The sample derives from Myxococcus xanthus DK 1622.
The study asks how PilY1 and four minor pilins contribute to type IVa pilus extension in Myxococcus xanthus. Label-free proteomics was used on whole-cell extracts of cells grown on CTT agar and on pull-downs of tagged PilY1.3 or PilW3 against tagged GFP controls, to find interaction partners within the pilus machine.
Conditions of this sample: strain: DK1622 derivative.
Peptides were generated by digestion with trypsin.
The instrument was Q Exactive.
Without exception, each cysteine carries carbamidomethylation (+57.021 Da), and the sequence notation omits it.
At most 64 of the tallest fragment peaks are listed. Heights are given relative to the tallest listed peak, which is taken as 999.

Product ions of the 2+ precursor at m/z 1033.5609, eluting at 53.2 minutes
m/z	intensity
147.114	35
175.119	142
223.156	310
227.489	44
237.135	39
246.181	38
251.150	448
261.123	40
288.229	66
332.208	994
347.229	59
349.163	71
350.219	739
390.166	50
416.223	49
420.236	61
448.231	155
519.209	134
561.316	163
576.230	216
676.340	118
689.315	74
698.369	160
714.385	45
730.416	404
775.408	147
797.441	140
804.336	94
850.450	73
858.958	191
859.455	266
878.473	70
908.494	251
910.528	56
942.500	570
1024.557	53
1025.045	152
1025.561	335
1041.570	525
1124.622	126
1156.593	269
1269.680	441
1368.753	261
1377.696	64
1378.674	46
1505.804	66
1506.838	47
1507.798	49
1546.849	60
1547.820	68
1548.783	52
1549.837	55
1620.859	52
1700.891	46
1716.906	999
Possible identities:
1. HIVPNHVLDVPDANVTVAR - 99%
Theoretical neutral mass: 2065.1069 Da; Precursor mass error: +0.2 ppm; Explained intensity: 83%; Source protein: Phosphoribosylaminoimidazole-succinocarboxamide synthase (purC, Q1DAL4); Location: 78-96
Assignments:
147.114	35	unassigned
175.119	142	y1
223.156	310	a2
227.489	44	unassigned
237.135	39	int HV
246.181	38	unassigned
251.150	448	b2
261.123	40	unassigned
288.229	66	unassigned
332.208	994	b3-H2O
347.229	59	unassigned
349.163	71	int PNH
350.219	739	b3
390.166	50	unassigned
416.223	49	unassigned
420.236	61	unassigned
448.231	155	int VPNH
519.209	134	unassigned
561.316	163	b5
576.230	216	unassigned
676.340	118	int PNHVLD
689.315	74	unassigned
698.369	160	b6
714.385	45	unassigned
730.416	404	y7
775.408	147	unassigned
797.441	140	b7
804.336	94	unassigned
850.450	73	y16-NH3++
858.958	191	y16++
859.455	266	y16++ iso1
878.473	70	unassigned
908.494	251	y17++
910.528	56	b8
942.500	570	y9
1024.557	53	precursor-H2O++
1025.045	152	precursor-NH3++
1025.561	335	b9
1041.570	525	y10
1124.622	126	b10
1156.593	269	y11
1269.680	441	y12
1368.753	261	y13
1377.696	64	unassigned
1378.674	46	unassigned
1505.804	66	y14
1506.838	47	unassigned
1507.798	49	unassigned
1546.849	60	unassigned
1547.820	68	unassigned
1548.783	52	unassigned
1549.837	55	unassigned
1620.859	52	b15
1700.891	46	unassigned
1716.906	999	y16